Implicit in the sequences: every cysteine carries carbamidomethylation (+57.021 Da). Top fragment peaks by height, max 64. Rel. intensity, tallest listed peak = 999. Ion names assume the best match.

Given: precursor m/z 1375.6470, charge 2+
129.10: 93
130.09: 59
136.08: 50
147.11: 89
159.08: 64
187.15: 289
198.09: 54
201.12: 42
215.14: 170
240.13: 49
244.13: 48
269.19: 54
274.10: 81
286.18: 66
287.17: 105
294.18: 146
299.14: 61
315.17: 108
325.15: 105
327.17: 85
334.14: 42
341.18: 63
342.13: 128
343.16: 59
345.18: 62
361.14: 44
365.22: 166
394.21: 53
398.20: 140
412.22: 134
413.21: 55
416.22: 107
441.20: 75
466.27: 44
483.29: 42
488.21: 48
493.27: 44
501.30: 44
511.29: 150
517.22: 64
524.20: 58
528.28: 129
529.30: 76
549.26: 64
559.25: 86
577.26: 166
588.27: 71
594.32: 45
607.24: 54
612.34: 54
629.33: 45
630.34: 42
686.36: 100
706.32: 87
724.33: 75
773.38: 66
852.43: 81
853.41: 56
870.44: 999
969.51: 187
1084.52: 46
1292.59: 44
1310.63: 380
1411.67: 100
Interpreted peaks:
mz,ion
147.11,y_1 +K
294.18,y_2 +F
365.22,y_3 +A
528.28,y_4 +Y
629.33,y_5 +T
686.36,y_6 +G
773.38,y_7 +S
870.44,y_8 +P
969.51,y_9 +V
1084.52,y_10 +D
1310.63,y_12 +PE
1411.67,y_13 +T
215.14,b_2 +TI
286.18,b_3 +A
529.30,b_6 +SGV
630.34,b_7 +T
129.10,y_1-H2O
130.09,y_1-NH3
852.43,y_8-H2O
853.41,y_8-NH3
412.22,b_5-H2O
511.29,b_6-H2O
612.34,b_7-H2O
187.15,a_2
501.30,a_6
159.08,internal-AS
201.12,internal-VT
244.13,internal-SGV
274.10,internal-TGD
315.17,internal-ASGV
341.18,internal-VPSG
342.13,internal-PED
343.16,internal-PSGT
345.18,internal-SGVT
361.14,internal-TGDS
441.20,internal-PEDV
577.26,internal-PSGTYA
136.08,imm(Y)
Sequence: TIASGVTGDSYTWTPEDVPSGTYAFK - 99%
Calculated mass: 2749.2759 Da; Mass error: +1.3 ppm; Intensity explained: 73%; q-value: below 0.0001; Organism: Neurospora crassa; Order taken from the database: T1-I2, S4-V6, G8-W13, P15-E16

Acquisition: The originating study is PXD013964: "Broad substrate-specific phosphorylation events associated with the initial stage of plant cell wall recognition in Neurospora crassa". Sample origin: Neurospora crassa. Sample details: strain: FGSC 2489; genotype: wild type; medium: Vogel's salts, pre-grown on 2% sucrose; treatment: cellobiose; dose: 0.5%; time: 2 minute. The enzyme used for digestion was trypsin. Instrument: Q Exactive.